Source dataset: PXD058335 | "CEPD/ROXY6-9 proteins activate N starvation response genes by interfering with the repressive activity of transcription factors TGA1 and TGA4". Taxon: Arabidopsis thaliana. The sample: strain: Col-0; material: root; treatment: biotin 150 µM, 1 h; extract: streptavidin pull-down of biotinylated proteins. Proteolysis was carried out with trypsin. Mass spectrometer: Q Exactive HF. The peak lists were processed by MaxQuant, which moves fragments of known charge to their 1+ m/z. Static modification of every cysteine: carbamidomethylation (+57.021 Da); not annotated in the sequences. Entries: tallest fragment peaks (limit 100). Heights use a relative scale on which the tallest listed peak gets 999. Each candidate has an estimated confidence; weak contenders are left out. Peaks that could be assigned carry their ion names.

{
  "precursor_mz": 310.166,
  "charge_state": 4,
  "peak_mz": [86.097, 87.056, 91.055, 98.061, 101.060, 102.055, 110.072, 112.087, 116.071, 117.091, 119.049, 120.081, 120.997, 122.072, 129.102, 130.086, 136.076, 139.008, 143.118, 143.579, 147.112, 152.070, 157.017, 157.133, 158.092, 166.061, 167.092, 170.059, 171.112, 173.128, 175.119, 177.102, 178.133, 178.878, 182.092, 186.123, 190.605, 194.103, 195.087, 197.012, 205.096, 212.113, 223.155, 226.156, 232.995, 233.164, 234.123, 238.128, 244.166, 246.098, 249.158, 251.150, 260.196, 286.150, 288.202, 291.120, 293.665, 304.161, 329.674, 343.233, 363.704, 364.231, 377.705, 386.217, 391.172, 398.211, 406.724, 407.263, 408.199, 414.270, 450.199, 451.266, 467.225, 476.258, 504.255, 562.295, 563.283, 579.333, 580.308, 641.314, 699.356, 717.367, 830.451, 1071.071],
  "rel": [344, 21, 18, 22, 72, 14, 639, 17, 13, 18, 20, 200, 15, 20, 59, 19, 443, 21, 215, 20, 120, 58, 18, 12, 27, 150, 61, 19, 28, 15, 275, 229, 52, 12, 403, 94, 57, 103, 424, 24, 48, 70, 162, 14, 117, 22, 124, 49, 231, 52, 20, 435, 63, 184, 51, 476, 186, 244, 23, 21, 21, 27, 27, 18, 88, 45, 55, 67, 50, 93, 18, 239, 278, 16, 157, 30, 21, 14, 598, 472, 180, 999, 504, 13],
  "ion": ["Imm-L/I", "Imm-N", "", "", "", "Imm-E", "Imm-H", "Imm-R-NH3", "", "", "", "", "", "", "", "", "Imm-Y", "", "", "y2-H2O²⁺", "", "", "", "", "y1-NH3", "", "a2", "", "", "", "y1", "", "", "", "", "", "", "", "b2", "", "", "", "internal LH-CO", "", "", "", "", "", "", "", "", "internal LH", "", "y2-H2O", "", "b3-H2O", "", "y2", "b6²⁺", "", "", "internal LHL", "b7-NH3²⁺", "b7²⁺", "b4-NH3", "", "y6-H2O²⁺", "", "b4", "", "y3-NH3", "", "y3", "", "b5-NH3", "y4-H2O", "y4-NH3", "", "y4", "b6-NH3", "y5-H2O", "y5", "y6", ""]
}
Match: HGNVLHLYER
How sure: 0.99
Modified residues: none; Matched intensity: 67%; Precursor neutral mass: 1236.635 Da; Order not fixed by the main ion series: H1-G2, N3-V4